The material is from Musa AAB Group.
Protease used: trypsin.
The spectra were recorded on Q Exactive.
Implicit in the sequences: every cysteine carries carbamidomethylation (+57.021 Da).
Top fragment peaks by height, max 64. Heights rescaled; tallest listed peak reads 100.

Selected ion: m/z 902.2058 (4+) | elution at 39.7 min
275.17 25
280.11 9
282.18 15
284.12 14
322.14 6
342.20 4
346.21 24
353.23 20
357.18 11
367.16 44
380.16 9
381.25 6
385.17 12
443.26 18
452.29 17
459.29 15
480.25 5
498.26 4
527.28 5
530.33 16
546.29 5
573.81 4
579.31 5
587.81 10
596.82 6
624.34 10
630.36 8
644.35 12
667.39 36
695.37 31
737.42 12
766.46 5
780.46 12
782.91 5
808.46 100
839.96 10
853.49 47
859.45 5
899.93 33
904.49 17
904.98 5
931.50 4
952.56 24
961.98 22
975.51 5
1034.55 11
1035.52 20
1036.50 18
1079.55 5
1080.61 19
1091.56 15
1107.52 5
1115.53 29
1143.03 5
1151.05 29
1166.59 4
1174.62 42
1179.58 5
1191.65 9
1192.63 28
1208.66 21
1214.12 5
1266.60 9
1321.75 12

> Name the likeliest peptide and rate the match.
- APIAVGDALPEGTLACFDENDQLQQVSVHALAAGK | firm, 98%

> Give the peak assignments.
275.17 → y3+
282.18 → b3+
284.12 → int(PEG)
346.21 → y4+
357.18 → int(DQL)
381.25 → int(PIAV)
385.17 → int(PEGT)
452.29 → b5+
459.29 → y5+
498.26 → int(PEGTL)
530.33 → y6+
624.34 → b7+
667.39 → y7+
695.37 → b8+
766.46 → y8+
780.46 → a9+
808.46 → b9+
839.96 → y16++
853.49 → y9+
952.56 → y10+
961.98 → y18++
1034.55 → b11+
1035.52 → y19++
1080.61 → y11+
1091.56 → b12+
1115.53 → y20++
1151.05 → y21++
1174.62 → b13-H2O+
1191.65 → y12-NH3+
1192.63 → b13+
1208.66 → y12+
1321.75 → y13+

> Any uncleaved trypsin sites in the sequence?
The peptide contains none.

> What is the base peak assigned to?
Identity of m/z 808.46: b9+ - the first 9 residues (APIAVGDAL), charge 1+.

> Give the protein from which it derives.
Glutaredoxin-dependent peroxiredoxin (GSMUA_324990.1, A0A8D7ATY7, Musa acuminata), residues 2 to 36; number of other genes with the same peptide: 1.

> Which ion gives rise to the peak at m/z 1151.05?
You are looking at y21++ at m/z 1151.05, which corresponds to the last 21 residues (ACFDENDQLQQVSVHALAAGK), charge 2+.